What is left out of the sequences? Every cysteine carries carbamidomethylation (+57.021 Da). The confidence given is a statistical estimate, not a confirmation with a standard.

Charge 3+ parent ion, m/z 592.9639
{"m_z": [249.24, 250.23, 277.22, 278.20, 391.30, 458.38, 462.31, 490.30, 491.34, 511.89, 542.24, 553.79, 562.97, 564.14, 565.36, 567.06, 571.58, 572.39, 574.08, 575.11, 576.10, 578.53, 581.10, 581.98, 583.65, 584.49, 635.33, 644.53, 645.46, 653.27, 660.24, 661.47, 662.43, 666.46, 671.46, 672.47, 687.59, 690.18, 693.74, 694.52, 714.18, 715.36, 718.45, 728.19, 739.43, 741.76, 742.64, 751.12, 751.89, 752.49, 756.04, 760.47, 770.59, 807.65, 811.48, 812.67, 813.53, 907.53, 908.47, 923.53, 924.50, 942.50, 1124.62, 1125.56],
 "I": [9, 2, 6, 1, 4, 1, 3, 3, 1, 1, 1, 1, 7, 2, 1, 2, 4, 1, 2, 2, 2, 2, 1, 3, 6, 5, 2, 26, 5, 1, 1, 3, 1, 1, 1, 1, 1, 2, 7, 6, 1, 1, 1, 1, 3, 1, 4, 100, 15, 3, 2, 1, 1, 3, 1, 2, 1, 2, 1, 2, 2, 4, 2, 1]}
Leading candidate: YINVYPTDALEVDHK
Confidence: near certain
Formula: C81H121N19O26
Intensity explained: 55%
Precursor neutral mass: 1775.870 Da
Stretches of unproven order: Y1-I2, P6-K15
Ion assignments: a2 (249.24), b2 (277.22), b3 (391.30), a4 (462.31), b4 (490.30), b4 iso1 (491.34), y10++ (562.97), y11++ (644.53), y13++ (751.12)

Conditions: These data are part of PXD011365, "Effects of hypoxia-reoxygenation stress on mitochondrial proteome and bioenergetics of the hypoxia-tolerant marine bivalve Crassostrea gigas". The sample under study is from Magallana gigas. The study asks how hypoxia-reoxygenation stress changes mitochondrial function and the mitochondrial proteome and phosphoproteome of the hypoxia-tolerant Pacific oyster. Gill mitochondria from oysters exposed to normoxia (control), 24 h hypoxia, or hypoxia followed by 1 h reoxygenation were analysed. Total mitochondrial proteome (n=3 per condition) and phosphoprotein-enriched fractions (n=5 per condition) were measured. Protease: trypsin. Fragment m/z values are accurate only to about 0.5.